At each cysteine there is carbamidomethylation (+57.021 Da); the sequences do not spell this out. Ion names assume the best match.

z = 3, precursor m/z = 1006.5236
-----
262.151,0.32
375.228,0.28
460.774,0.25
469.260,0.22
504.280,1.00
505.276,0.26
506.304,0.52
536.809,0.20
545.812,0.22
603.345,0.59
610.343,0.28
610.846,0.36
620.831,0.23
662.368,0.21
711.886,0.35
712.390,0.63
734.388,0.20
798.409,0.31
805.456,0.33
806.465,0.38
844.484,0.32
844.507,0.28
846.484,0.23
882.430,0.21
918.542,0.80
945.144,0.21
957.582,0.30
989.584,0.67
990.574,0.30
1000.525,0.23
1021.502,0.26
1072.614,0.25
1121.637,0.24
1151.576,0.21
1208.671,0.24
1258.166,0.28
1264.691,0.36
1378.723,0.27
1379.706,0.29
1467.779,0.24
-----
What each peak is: {"y2 +SR": 262.151, "y4 +EI": 504.280, "y5 +V": 603.345, "y7 +QL": 844.484, "y8 +L": 957.582, "y11 +GSY": 1264.691, "y12 +N[+0.9840]": 1379.706, "y14^2+ +ES": 798.409, "b5": 506.304, "b8 +EVA": 805.456, "b9 +L": 918.542, "b10 +A": 989.584, "b11^2+ +T": 545.812, "b14^2+ +FNA": 711.886, "b22^2+": 1151.576, "b26^2+": 1378.723, "y16-NH3^2+": 882.430, "b11-H2O": 1072.614, "b11-H2O^2+": 536.809, "b12-H2O^2+": 610.343, "parent-H2O^3+": 1000.525, "b12-H2O^2+ 13C": 610.846}
Putative peptide: VVHAVEVALATFNAESN[+0.9840]GSYLQLVEISR (85%) or VVHAVEVALATFNAESNGSYLQLVEISR selected as M+1 (5%) or VVHAVEVALATFN[+0.9840]AESNGSYLQLVEISR (5%)
Modified residues: deamidation on N17
Precursor mass error: -0.5 ppm
Intensity explained: 63%
Backbone bonds with an ion: 14 of 27
Species: Bos taurus
Measured neutral mass: 3016.549 Da

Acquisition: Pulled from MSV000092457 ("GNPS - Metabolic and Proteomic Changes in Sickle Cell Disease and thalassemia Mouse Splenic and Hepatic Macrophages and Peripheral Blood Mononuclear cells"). Material from Mus musculus was analysed. The sample: material: spleen macrophages; health: beta-thalassemia; genotype: Hbbth3/+ (heterozygous beta1/beta2 globin deletion). Enzyme used for proteolysis: trypsin. The peptides were measured on timsTOF Pro 2.